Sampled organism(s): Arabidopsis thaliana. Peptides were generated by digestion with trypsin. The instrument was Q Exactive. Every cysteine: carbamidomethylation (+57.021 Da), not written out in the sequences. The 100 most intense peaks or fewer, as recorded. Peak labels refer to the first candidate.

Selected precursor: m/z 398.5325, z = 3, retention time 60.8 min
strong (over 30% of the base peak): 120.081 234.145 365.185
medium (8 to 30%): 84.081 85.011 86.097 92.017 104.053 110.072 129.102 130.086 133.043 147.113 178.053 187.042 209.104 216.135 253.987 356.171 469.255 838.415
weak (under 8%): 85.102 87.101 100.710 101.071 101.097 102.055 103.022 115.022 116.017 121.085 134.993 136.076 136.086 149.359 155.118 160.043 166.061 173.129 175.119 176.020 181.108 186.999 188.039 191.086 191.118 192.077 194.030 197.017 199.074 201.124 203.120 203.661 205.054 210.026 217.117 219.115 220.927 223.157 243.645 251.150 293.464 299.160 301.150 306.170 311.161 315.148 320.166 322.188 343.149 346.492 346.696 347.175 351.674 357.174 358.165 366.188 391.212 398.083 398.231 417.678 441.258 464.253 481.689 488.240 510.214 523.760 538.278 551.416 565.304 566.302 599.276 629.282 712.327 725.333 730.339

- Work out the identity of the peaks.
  {"147.113": "y1 +K", "234.145": "y2 +S", "365.185": "y3 +M", "464.253": "y4 +V", "565.304": "y5 +T", "725.333": "y6 +C", "838.415": "y7 +L", "488.240": "y8^2 +H", "523.760": "y9^2 +A", "219.115": "b2 +FA", "356.171": "b3 +H", "469.255": "b4 +L", "629.282": "b5 +C", "315.148": "b5^2", "730.339": "b6 +T", "129.102": "y1-18", "130.086": "y1-17", "216.135": "y2-18", "217.117": "y2-17", "347.175": "y3-18", "712.327": "b6-18", "191.118": "a2", "441.258": "a4", "173.129": "internal TV-28", "181.108": "internal AH-28", "201.124": "internal TV", "209.104": "internal AH", "223.157": "internal HL-28", "251.150": "internal HL", "322.188": "internal AHL", "84.081": "imm K-17", "86.097": "imm L/I", "104.053": "imm M", "110.072": "imm H", "120.081": "imm F", "133.043": "imm C(cam)", "87.101": "imm L/I 13C", "121.085": "imm F 13C", "357.174": "b3 13C", "366.188": "y3 13C", "566.302": "y5 13C"}

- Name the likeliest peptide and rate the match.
  FAHLCTVMSK, 99%

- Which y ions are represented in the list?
  y1, y2, y3, y4, y5, y6, y7, y8 and y9.

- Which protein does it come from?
  (thale cress) hypothetical protein (AT9943_LOCUS3624, A0A7G2DZW6), residues 160 to 169; it is shared, with other genes numbering 6.

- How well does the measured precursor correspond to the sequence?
  Calculated m/z 398.5317 implies an error of +2.0 ppm.

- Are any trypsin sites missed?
  Zero.